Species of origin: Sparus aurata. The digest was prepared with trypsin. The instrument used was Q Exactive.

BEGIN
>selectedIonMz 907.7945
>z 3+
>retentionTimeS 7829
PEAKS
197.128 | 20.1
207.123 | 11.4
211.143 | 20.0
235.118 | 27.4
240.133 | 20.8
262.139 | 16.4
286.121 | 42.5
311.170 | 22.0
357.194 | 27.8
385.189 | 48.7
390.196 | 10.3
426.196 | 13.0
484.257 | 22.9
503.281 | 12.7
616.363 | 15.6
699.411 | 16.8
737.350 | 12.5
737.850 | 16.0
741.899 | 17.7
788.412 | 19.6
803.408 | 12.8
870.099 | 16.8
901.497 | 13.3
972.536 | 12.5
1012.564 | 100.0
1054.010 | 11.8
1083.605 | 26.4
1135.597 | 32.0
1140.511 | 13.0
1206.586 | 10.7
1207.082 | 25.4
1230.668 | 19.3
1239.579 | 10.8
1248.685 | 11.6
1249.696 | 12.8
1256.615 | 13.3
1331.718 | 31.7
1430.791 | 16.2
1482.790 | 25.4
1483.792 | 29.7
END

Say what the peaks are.
* 262.139 = y2
* 390.196 = y3
* 503.281 = y4
* 616.363 = y5
* 788.412 = y7
* 901.497 = y8
* 972.536 = y9
* 1135.597 = y10
* 1248.685 = y11
* 1482.790 = y13
* 741.899 = y13++
* 1206.586 = y21++
* 870.099 = y23+++
* 211.143 = b2
* 1140.511 = b10
* 1239.579 = b11
* 737.350 = b13++
* 357.194 = y6-H2O++
* 1230.668 = y11-H2O
* 311.170 = internal PVN
* 426.196 = internal PVND
* 737.850 = b13++ isotope
* 1207.082 = y21++ isotope
* 1249.696 = y11 isotope
* 1483.792 = y13 isotope

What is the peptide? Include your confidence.
IPVNDEEQTNVPHIYAIGDILQDK (99%)